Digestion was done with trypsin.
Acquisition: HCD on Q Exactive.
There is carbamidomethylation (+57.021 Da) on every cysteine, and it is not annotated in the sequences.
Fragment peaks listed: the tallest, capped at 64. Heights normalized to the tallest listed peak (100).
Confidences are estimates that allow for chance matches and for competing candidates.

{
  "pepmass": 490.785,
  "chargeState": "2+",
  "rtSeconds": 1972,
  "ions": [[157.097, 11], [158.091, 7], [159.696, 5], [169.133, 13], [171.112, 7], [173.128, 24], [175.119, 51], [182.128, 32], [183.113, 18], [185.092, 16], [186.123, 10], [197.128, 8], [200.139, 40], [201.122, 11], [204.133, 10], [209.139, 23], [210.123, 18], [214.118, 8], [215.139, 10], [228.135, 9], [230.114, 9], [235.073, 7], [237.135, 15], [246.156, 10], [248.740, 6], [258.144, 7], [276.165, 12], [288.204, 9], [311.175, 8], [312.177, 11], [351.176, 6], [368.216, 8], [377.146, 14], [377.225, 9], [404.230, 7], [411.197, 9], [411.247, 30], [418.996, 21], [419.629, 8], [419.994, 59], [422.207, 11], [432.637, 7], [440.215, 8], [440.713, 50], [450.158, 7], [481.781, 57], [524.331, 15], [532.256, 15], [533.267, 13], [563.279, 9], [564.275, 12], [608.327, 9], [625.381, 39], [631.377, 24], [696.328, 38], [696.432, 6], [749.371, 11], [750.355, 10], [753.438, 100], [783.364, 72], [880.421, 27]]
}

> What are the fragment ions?
175.119 y1+ +R
312.177 y2+ +H
411.247 y3+ +V
524.331 y4+ +I
625.381 y5+ +T
753.438 y7+ +GA
377.225 y7++
228.135 b2+ +QV
158.091 y1-NH3+
368.216 y7-H2O++
210.123 b2-H2O+
440.215 b5-NH3+
200.139 a2+
481.781 parent-H2O++
230.114 internal-GAT

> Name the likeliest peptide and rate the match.
1) QVGATIVHR: secure

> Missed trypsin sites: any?
Zero.

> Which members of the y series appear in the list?
y1, y2, y3, y4, y5 and y7.